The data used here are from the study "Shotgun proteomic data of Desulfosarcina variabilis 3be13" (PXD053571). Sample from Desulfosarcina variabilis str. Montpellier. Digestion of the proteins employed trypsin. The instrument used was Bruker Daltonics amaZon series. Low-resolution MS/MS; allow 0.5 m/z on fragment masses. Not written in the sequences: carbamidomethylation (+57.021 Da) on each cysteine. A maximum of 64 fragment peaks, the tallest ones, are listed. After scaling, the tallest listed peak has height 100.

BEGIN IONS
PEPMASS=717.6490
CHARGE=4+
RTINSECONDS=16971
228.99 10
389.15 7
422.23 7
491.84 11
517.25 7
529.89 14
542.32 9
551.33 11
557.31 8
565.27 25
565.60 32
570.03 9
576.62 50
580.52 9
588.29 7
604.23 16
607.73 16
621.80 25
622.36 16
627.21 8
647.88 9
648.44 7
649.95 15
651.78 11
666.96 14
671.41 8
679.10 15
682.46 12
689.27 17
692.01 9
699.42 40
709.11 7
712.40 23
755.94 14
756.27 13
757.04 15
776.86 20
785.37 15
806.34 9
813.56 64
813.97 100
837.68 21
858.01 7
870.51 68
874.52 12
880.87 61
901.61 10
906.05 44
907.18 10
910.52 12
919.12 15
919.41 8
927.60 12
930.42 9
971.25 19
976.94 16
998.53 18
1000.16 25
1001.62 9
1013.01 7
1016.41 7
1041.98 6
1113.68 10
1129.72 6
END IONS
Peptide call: LDEALKEAGMALDIVVEILLDREIAK, 0.99
Chemical formula: C127H219N31O41S; Calculated monoisotopic mass: 2866.5725 Da; Error: -2.0 ppm; Backbone bonds with an ion: 13 of 25; Stretches of unproven order: A4-L5, K6-A8, V16-L19, L20-K26
Peak identities:
- b2+, 228.99
- b10++, 529.89
- b5+, 542.32
- b11++, 565.60
- y15+++, 580.52
- y16+++, 604.23
- b12++, 621.80
- y17+++, 647.88
- y11++, 649.95
- y18+++, 666.96
- y12++, 699.42
- y13++, 755.94
- b15++, 785.37
- y14++, 813.56
- y23+++, 837.68
- b8+ or y15++, 870.51
- y24+++, 880.87
- b9-NH3+, 910.52
- y25+++, 919.12
- b9+, 927.60
- y17++, 971.25
- b19++, 1013.01
- b11+, 1129.72